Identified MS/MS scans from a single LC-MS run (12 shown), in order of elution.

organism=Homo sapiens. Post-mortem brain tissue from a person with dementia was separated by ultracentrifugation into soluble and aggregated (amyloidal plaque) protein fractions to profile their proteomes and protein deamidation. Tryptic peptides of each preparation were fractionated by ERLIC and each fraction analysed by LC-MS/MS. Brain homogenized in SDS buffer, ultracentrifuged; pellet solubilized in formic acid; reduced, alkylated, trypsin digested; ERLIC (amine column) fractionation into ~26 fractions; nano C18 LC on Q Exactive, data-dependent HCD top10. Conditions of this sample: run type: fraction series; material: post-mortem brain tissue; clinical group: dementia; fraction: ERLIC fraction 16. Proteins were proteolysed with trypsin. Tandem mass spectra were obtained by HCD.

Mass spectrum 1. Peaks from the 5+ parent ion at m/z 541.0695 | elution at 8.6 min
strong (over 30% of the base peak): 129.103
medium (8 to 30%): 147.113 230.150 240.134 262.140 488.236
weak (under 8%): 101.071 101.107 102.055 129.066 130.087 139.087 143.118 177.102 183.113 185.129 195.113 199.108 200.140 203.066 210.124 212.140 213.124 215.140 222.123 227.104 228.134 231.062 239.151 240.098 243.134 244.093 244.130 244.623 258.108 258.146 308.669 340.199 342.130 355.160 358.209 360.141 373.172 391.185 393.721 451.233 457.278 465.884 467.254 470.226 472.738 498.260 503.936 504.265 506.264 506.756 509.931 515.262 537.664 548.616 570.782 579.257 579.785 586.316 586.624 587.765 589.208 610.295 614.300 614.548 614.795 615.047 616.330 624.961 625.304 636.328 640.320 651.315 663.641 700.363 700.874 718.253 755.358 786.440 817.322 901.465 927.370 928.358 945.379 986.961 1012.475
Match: TKQVEKN[+0.9840]DDDQKIEQDGIKPEDK (firm, 98%)
Mods: deamidation on N7
Chemical formula: C112H185N31O46
Peak assignments: 101.071 imm(Q), 101.107 imm(K), 102.055 imm(E), 129.103 y1-H2O, 130.087 y1-NH3, 147.113 y1, 212.140 b2-H2O, 213.124 b2-NH3, 230.150 b2, 244.130 y2-H2O, 244.623 y4++, 262.140 y2, 308.669 y5++, 340.199 b3-H2O, 342.130 int PED, 358.209 b3, 373.172 y3-H2O, 391.185 y3, 393.721 y7++, 451.233 y8++, 457.278 b4, 467.254 y12+++, 470.226 y4-H2O, 472.738 b8++, 488.236 y4, 506.264 y9-H2O++, 506.756 y9-NH3++, 515.262 y9++, 537.664 precursor-NH3^5, 570.782 y10-H2O++, 579.257 b10-NH3++, 579.785 y10++, 586.316 b5, 586.624 y15+++, 587.765 b10++, 616.330 y5, 624.961 y16+++, 636.328 y11++, 786.440 y7, 901.465 y8, 986.961 b17++

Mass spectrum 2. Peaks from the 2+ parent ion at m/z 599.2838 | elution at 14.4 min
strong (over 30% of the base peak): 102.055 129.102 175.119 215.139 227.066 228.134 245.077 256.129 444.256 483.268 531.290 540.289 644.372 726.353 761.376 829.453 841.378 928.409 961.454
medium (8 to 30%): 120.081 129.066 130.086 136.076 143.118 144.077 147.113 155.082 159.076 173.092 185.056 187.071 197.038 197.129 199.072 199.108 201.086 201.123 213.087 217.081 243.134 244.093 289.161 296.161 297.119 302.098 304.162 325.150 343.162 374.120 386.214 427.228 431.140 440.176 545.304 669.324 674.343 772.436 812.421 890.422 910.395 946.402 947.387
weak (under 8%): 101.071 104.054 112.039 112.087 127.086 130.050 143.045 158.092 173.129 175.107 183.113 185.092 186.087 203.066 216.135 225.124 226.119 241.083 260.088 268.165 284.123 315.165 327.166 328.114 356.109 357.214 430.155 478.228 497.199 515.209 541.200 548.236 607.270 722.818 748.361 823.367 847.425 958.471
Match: [+42.0106]-GGLSDGEGPPGGR (good, 90%)
Mods: acetylation on the N-terminus
Chemical formula: C48H76N16O20
Peak assignments: 102.055 imm(E), 112.087 imm(R-NH3), 129.066 a2, 158.092 y1-NH3, 175.119 y1, 244.093 int GEG, 260.088 int SDG, 284.123 int EGP, 289.161 y3, 302.098 int DGE, 386.214 y4, 483.268 y5, 540.289 y6, 669.324 y7, 726.353 y8, 823.367 y9-H2O, 841.378 y9, 910.395 y10-H2O, 928.409 y10

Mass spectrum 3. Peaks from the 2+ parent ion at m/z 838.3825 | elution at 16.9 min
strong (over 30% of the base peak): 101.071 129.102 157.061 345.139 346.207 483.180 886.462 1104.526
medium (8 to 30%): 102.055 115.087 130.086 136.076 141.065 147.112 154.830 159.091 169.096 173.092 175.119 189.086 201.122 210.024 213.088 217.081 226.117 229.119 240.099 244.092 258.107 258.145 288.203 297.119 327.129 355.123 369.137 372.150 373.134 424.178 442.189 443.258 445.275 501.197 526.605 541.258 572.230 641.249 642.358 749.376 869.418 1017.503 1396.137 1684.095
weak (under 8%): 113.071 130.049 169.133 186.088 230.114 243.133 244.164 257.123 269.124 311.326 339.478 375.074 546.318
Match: [+42.0106]-NTDQASMPENTVAQK (firm, 99%)
Mods: acetylation on the N-terminus
Chemical formula: C67H110N20O28S
Peak assignments: 101.071 imm(Q), 102.055 imm(E), 129.102 y1-H2O, 130.086 y1-NH3, 147.112 y1, 157.061 b1, 189.086 int TD-CO, 201.122 int TV, 217.081 int TD, 230.114 a2, 240.099 b2-H2O, 244.092 int DQ, 258.107 b2, 258.145 y2-NH3, 345.139 a3, 346.207 y3, 355.123 b3-H2O, 373.134 b3, 442.189 int PENT, 445.275 y4, 483.180 b4-H2O, 501.197 b4, 541.258 int PENTV, 546.318 y5, 572.230 b5, 641.249 b6-H2O, 642.358 y6-H2O, 886.462 y8, 1017.503 y9, 1104.526 y10

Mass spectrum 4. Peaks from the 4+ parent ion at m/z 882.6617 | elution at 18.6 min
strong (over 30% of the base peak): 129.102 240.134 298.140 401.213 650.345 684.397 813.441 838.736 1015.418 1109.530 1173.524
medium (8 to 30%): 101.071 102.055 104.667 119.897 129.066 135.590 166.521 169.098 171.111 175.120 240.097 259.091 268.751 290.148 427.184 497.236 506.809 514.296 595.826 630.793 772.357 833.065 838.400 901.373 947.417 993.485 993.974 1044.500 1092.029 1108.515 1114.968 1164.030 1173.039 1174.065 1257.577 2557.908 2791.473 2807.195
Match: [+42.0106]-SQKQEEENPAEETGEEKQDTQEKEGILPER (good, 90%)
Mods: acetylation on the N-terminus
Chemical formula: C144H231N41O62
Peak assignments: 101.071 imm(Q), 102.055 a1, 175.120 y1, 240.097 b2-H2O, 298.140 int PAE, 401.213 y3, 497.236 b4-NH3, 514.296 y4, 650.345 y11++, 684.397 y6, 772.357 b6, 813.441 y7, 838.400 y22+++, 838.736 y22+++ isotope, 901.373 b7, 993.485 y17++, 1015.418 b8, 1108.515 y19++, 1114.968 b19++, 1164.030 y20-H2O++, 1173.039 y20++

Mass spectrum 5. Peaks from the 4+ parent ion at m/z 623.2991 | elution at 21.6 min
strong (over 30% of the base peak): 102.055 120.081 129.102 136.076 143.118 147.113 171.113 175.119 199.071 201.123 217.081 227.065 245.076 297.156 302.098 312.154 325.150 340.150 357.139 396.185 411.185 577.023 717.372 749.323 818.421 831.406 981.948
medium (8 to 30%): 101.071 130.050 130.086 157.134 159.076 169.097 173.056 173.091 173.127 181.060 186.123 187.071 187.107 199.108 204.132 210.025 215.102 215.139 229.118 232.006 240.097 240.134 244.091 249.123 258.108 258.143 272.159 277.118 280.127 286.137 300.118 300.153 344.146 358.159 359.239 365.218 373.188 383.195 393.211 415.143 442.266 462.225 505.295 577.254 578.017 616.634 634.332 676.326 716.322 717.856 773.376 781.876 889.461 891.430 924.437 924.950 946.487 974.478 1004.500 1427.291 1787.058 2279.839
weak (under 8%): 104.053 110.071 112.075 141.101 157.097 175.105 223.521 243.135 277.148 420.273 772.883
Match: EDIAVN[+0.9840]GEVEGKEEVEQETKEK (firm, 99%)
Mods: deamidation on N6
Chemical formula: C103H168N26O45
Peak assignments: 101.071 imm(Q), 102.055 a1, 129.102 y1-H2O, 130.086 y1-NH3, 147.113 y1, 217.081 a2, 227.065 b2-H2O, 245.076 b2, 258.143 y2-H2O, 286.137 int AVN[+0.9840], 300.153 int DIA, 302.098 int N[+0.9840]GE, 340.150 b3-H2O, 358.159 b3, 373.188 y6-NH3++, 411.185 b4-H2O, 505.295 y4, 616.634 y16+++, 634.332 y5, 717.372 y12++, 772.883 y13-H2O++, 773.376 y13-NH3++, 781.876 y13++, 831.406 y14++, 891.430 y7, 924.437 y16++, 981.948 y17++

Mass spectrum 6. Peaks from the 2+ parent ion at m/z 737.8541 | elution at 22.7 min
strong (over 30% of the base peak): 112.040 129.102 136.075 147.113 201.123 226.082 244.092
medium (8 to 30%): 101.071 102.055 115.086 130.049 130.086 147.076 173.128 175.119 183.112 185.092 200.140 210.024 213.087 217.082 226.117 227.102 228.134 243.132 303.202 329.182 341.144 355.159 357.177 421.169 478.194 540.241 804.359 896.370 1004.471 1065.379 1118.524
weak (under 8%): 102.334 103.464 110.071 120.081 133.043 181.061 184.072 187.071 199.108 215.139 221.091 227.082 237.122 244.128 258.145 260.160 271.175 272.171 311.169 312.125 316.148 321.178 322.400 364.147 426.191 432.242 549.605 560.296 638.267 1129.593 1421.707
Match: [+42.0106]-SNLNSLDEQEGVK (firm, 99%)
Mods: acetylation on the N-terminus
Chemical formula: C60H99N17O26
Peak assignments: 101.071 imm(Q), 102.055 a1, 129.102 y1-H2O, 130.049 b1, 130.086 y1-NH3, 147.113 y1, 226.082 b2-H2O, 244.092 b2, 303.202 y3, 316.148 int SLD, 329.182 a3, 357.177 b3, 432.242 y4, 540.241 b5-H2O, 560.296 y5, 804.359 y7, 1004.471 y9, 1118.524 y10

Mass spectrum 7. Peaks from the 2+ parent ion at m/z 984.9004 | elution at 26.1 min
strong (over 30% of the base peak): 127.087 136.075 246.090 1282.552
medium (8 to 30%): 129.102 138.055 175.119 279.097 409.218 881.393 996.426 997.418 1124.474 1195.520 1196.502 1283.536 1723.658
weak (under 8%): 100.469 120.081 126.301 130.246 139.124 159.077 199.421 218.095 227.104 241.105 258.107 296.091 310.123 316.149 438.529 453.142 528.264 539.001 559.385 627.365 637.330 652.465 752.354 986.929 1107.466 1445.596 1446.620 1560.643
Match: [+43.0058]-AMYDYSAQDEDEVSFR (firm, 99%)
Mods: carbamylation on the N-terminus
Chemical formula: C83H117N21O33S
Peak assignments: 120.081 imm(F), 136.075 imm(Y), 159.077 int SA, 175.119 y1, 218.095 a2, 246.090 b2, 279.097 int YD, 316.149 int EVS, 409.218 y3, 637.330 y5, 752.354 y6, 881.393 y7, 996.426 y8, 1107.466 y9-NH3, 1124.474 y9, 1195.520 y10, 1282.552 y11, 1560.643 y13

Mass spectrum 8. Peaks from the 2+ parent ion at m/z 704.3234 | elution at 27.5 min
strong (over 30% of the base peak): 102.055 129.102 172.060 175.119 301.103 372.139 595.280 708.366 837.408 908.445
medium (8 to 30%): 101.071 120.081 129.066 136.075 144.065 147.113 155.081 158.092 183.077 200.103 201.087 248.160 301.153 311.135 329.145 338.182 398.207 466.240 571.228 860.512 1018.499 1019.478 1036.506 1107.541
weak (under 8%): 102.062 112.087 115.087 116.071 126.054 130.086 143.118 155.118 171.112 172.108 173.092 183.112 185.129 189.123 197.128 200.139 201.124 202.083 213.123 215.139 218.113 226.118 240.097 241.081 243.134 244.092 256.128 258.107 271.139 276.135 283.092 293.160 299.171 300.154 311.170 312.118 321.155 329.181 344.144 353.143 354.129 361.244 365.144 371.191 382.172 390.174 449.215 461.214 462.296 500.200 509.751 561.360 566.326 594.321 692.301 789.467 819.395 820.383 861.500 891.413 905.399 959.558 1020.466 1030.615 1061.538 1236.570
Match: [+42.0106]-EEAQAEIEQYR (firm, 99%)
Mods: acetylation on the N-terminus
Chemical formula: C59H90N16O24
Peak assignments: 101.071 imm(Q), 102.055 imm(E), 112.087 imm(R-NH3), 136.075 imm(Y), 144.065 a1, 158.092 y1-NH3, 172.060 b1, 172.108 int AQ-CO, 173.092 int EA-CO, 175.119 y1, 183.077 int EA-H2O, 200.103 int AQ, 201.087 int EA, 215.139 int EI-CO, 240.097 int EQ-H2O, 243.134 int EI, 258.107 int EQ, 271.139 int AQA, 283.092 b2-H2O, 301.103 b2, 311.135 int EAQ-H2O, 321.155 y2-NH3, 329.145 int EAQ, 338.182 y2, 344.144 a3, 354.129 b3-H2O, 371.191 int IEQ, 372.139 b3, 449.215 y3-NH3, 466.240 y3, 500.200 b4, 509.751 y8-H2O++, 595.280 y4, 708.366 y5, 819.395 y6-H2O, 820.383 y6-NH3, 837.408 y6, 891.413 y7-NH3, 908.445 y7, 1018.499 y8-H2O, 1019.478 y8-NH3, 1036.506 y8, 1107.541 y9

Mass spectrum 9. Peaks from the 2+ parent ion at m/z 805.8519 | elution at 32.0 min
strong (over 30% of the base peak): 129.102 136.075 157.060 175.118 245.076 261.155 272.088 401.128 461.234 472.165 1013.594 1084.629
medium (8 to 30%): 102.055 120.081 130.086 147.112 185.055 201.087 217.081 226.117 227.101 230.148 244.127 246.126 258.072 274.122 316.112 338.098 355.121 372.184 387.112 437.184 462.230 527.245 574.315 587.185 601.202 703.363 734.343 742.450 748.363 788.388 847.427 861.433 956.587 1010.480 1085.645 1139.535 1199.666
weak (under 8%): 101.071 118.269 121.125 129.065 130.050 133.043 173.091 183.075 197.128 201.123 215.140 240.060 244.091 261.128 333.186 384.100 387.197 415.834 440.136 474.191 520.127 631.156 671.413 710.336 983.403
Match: [+42.0106]-NDEAEYIC[+57.0215]IAENK (firm, 99%)
Mods: acetylation on the N-terminus and carbamidomethylation on C8
Chemical formula: C67H103N17O27S
Peak assignments: 102.055 imm(E), 129.065 a1, 129.102 y1-H2O, 130.086 y1-NH3, 133.043 imm(C(cam)), 136.075 imm(Y), 147.112 y1, 157.060 b1, 244.091 a2, 244.127 y2-NH3, 261.155 y2, 272.088 b2, 316.112 int DEA, 372.184 y3-H2O, 384.100 b3-NH3, 401.128 b3, 437.184 int YIC[+57.0215], 461.234 y4, 472.165 b4, 574.315 y5, 601.202 b5, 734.343 y6, 847.427 y7, 1010.480 y8, 1139.535 y9

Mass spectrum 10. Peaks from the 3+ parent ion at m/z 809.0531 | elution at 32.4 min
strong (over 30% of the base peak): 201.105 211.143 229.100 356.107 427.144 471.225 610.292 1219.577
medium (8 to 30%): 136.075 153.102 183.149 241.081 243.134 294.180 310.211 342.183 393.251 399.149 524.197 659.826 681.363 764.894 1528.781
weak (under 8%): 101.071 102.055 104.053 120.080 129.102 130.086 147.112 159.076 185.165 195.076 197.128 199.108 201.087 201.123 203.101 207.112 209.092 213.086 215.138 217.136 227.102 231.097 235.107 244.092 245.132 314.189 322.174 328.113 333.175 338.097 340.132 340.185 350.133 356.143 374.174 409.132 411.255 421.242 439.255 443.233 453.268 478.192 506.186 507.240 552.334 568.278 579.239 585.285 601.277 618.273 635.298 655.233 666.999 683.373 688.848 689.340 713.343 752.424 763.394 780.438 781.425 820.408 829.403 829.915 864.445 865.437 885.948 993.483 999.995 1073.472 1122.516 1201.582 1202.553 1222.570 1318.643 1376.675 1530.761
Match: [-17.0265]-QEDAPMIEPLVPEETKQSSGEK (firm, 99%)
Mods: cyclisation to pyroglutamate on the N-terminus
Chemical formula: C103H165N25O40S
Peak assignments: 101.071 imm(Q), 102.055 imm(E), 104.053 imm(M), 129.102 y1-H2O, 130.086 y1-NH3, 147.112 y1, 183.149 int PL-CO, 197.128 int VP, 199.108 int EP-CO, 201.105 int PM-CO, 203.101 int ET-CO, 209.092 int EP-H2O, 211.143 int PL, 213.086 a2, 215.138 int IE-CO, 217.136 int MI-CO, 227.102 int EP, 229.100 int PM, 231.097 int ET, 241.081 b2, 243.134 int IE, 245.132 int MI, 310.211 int PLV, 322.174 int IEP-H2O, 328.113 a3, 333.175 y3, 338.097 b3-H2O, 340.185 int IEP, 342.183 int PMI, 356.107 b3, 356.143 int PEE, 374.174 int MIE, 399.149 a4, 409.132 b4-H2O, 427.144 b4, 439.255 int EPLV, 453.268 int IEPL, 471.225 int PMIE, 506.186 b5-H2O, 507.240 y5, 524.197 b5, 568.278 int PMIEP, 585.285 int PEETK, 610.292 y11++, 618.273 y6-NH3, 635.298 y6, 655.233 b6, 659.826 y12++, 681.363 int PMIEPL, 713.343 int PEETKQ, 763.394 y7, 764.894 y14++, 820.408 y15-H2O++, 864.445 y8, 885.948 y16++, 993.483 y9, 999.995 y18++, 1122.516 y10, 1202.553 y11-NH3, 1219.577 y11, 1318.643 y12, 1528.781 y14

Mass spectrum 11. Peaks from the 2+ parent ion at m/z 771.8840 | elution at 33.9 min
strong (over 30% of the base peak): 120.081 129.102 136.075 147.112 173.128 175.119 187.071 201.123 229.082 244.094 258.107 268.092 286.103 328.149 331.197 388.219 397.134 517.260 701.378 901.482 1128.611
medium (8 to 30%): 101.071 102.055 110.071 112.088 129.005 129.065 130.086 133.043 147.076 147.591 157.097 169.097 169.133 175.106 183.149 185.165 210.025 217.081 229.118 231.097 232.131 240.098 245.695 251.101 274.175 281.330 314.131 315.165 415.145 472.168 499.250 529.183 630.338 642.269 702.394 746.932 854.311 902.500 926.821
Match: [+42.0106]-DAGEGGLSLAIEGPSK (firm, 99%)
Mods: acetylation on the N-terminus
Chemical formula: C65H107N17O26
Peak assignments: 101.071 int AG-CO, 102.055 imm(E), 129.065 int AG, 129.102 y1-H2O, 130.086 y1-NH3, 147.112 y1, 173.128 int LS-CO, 187.071 int GE, 201.123 int LS, 229.082 b2, 244.094 int GEG, 258.107 a3, 268.092 b3-H2O, 286.103 b3, 315.165 int GGLS, 331.197 y3, 388.219 y4, 397.134 b4-H2O, 415.145 b4, 472.168 b5, 499.250 y5-H2O, 517.260 y5, 529.183 b6, 630.338 y6, 642.269 b7, 701.378 y7, 901.482 y9, 1128.611 y12

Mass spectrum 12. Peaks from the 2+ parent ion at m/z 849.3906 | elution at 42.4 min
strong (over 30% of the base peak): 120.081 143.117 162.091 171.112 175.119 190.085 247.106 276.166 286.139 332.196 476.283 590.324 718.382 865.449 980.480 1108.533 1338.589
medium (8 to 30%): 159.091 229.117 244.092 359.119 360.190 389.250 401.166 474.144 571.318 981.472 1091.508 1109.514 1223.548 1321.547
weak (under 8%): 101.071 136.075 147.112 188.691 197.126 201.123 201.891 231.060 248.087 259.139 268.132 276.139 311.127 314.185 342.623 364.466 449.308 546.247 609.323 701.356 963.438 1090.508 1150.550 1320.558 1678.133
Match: [+42.0106]-FGIDDQDFQNSLTR (firm, 99%)
Mods: acetylation on the N-terminus
Chemical formula: C73H108N20O27
Peak assignments: 101.071 imm(Q), 120.081 imm(F), 143.117 int GI-CO, 162.091 a1, 171.112 int GI, 175.119 y1, 190.085 b1, 201.123 int SL, 229.117 int ID, 231.060 int DD, 244.092 int DQ, 247.106 b2, 259.139 y2-NH3, 276.166 y2, 286.139 int GID, 332.196 a3, 359.119 int DDQ, 360.190 b3, 389.250 y3, 401.166 int GIDD, 474.144 int DDQD, 476.283 y4, 590.324 y5, 701.356 y6-NH3, 718.382 y6, 865.449 y7, 980.480 y8, 1091.508 y9-NH3, 1108.533 y9, 1338.589 y11